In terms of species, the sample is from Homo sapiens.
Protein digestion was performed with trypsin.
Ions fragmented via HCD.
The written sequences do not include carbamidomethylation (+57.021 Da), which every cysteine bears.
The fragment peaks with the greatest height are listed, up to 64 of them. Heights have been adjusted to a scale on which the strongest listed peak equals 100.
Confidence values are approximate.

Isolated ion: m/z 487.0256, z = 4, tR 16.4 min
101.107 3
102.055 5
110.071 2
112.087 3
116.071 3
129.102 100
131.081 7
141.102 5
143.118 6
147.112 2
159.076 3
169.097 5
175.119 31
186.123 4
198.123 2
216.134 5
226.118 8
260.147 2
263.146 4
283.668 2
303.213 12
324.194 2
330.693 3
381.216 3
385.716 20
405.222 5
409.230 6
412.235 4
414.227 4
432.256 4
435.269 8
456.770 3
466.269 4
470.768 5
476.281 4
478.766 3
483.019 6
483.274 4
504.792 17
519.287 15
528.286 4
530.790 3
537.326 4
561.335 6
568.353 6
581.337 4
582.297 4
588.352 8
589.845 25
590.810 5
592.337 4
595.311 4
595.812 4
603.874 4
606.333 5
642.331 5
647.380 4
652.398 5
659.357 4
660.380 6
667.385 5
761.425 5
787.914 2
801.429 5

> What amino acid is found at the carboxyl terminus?
Arginine (R).

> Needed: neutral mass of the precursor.
The expression (m/z − 1.00728) × 4 evaluates to 1944.073 Da.

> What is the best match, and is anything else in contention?
KSKGQVKEEGINKSEKR 99%

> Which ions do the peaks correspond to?
y1 at 175.119; y2 at 303.213; y3 at 432.256; y4 at 519.287; y4²⁺ at 260.147; y5 at 647.380; y5²⁺ at 324.194; y6 at 761.425; y6²⁺ at 381.216; y8²⁺ at 466.269; y9²⁺ at 530.790; y10²⁺ at 595.311; y11²⁺ at 659.357; y14²⁺ at 801.429; y16³⁺ at 606.333; b2 at 216.134; b2-H2O at 198.123; a1 at 101.107; immonium E at 102.055; immonium R-NH3 at 112.087; y10²⁺ iso1 at 595.812

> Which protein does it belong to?
Poly [ADP-ribose] polymerase 1 (PARP1, P09874), residues 506 to 522.

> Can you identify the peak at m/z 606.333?
That peak, m/z 606.333, is y16³⁺: the last 16 residues (SKGQVKEEGINKSEKR), charge 3+.

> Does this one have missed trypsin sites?
Total missed: 5 (after K1, K3, K7, K13 and K16).